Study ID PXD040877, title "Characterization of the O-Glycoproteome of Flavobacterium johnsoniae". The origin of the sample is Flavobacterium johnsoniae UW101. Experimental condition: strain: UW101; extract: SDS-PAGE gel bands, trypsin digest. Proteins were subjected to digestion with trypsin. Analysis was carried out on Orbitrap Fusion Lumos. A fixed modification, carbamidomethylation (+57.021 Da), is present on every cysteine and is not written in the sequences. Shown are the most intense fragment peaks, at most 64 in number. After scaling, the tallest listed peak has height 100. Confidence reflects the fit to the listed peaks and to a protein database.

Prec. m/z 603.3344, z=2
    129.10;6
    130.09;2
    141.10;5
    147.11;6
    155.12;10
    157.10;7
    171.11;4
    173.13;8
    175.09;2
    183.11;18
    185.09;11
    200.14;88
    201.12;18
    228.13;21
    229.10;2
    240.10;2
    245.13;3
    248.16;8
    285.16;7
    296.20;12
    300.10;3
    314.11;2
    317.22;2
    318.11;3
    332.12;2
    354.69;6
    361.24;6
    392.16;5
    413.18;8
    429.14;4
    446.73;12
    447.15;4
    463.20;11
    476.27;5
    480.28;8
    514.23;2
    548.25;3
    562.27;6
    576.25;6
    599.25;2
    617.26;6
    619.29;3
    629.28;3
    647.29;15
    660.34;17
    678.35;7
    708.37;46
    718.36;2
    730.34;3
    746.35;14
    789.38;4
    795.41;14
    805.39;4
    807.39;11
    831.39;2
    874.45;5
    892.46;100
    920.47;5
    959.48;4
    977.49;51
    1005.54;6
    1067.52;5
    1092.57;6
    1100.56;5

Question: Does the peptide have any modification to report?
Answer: No reportable modification.

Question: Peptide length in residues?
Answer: Residues: 11.

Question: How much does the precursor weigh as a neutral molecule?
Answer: Subtract 1.00728 from the m/z and multiply the result by 2: 1204.654 Da.

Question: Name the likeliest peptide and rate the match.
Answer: ISIPSPMYAVK, 0.99

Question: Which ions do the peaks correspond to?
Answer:
* 129.10 = y1-H2O
* 130.09 = y1-NH3
* 147.11 = y1
* 173.13 = a2
* 183.11 = b2-H2O
* 201.12 = b2
* 296.20 = b3-H2O
* 317.22 = y3
* 354.69 = y6^2
* 392.16 = int PMY
* 413.18 = int PSPM
* 446.73 = y8^2
* 463.20 = int PMYA
* 480.28 = y4
* 562.27 = int PMYAV
* 576.25 = int PSPMY
* 647.29 = int PSPMYA
* 708.37 = y6
* 795.41 = y7
* 874.45 = y8-H2O
* 892.46 = y8
* 1005.54 = y9
* 1092.57 = y10

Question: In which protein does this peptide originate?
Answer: VWFA domain-containing protein (Fjoh_2058, A5FI82), residues 1378 to 1388.

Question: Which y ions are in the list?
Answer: y1, y3, y4, y6, y7, y8, y9 and y10.